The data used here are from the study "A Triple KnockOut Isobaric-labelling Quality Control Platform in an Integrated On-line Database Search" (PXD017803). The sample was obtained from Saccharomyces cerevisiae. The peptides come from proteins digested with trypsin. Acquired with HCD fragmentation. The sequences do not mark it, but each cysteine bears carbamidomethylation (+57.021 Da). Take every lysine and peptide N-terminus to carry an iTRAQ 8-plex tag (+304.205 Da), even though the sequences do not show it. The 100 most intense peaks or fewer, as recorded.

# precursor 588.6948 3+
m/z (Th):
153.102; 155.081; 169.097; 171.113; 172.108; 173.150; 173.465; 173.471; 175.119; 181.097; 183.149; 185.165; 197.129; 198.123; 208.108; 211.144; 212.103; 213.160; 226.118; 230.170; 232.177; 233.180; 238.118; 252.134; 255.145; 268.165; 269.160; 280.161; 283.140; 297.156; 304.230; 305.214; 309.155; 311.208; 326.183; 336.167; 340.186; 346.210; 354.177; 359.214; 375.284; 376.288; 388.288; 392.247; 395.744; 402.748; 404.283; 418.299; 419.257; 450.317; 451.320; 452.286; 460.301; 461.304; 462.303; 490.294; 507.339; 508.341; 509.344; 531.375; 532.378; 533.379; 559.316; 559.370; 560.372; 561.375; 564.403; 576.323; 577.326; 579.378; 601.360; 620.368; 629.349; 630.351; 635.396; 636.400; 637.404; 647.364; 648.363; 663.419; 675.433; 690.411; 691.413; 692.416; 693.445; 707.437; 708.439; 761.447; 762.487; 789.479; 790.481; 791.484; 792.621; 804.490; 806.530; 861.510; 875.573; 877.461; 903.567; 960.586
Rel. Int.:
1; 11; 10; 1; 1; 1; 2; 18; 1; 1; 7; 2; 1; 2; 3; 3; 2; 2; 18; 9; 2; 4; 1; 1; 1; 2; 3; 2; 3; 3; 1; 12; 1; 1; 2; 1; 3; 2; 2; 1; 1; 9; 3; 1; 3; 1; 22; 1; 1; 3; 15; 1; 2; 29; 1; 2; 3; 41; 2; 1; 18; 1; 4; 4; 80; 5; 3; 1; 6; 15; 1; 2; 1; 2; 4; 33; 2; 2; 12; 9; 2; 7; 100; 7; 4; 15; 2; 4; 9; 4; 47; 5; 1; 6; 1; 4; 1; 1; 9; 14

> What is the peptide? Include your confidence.
#1 VGVMVLGPAGAGK, firm

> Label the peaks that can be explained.
- internal GP, 155.08
- internal PA, 169.10
- internal LG, 171.11
- internal VL-CO, 185.17
- internal VL, 213.16
- internal GPA, 226.12
- internal LGP, 268.17
- internal GPAG, 283.14
- internal PAGA, 297.16
- tag ion, 305.21
- internal PAGAG, 354.18
- a1, 376.29
- y6^2, 402.75
- b1, 404.28
- y1, 451.32
- b2, 461.30
- b2 13C, 462.30
- y2, 508.34
- y2 13C, 509.34
- a3, 532.38
- a3 13C, 533.38
- b3, 560.37
- y3-H2O, 561.38
- y3, 579.38
- y4, 636.40
- y4 13C, 637.40
- a4, 663.42
- y5-NH3, 690.41
- b4, 691.41
- b4 13C, 692.42
- y5, 707.44
- y5 13C, 708.44
- a5, 762.49
- b5, 790.48
- b5 13C, 791.48
- y6, 804.49
- y7, 861.51
- a6, 875.57
- b6, 903.57
- b7, 960.59

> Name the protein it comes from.
GPN-loop GTPase 3 (GPN3, Q06543), residues 4 to 16.

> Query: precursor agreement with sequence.
The error is +2.1 ppm relative to the theoretical m/z of 588.6936.

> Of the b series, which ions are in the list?
b1, b2, b3, b4, b5, b6 and b7.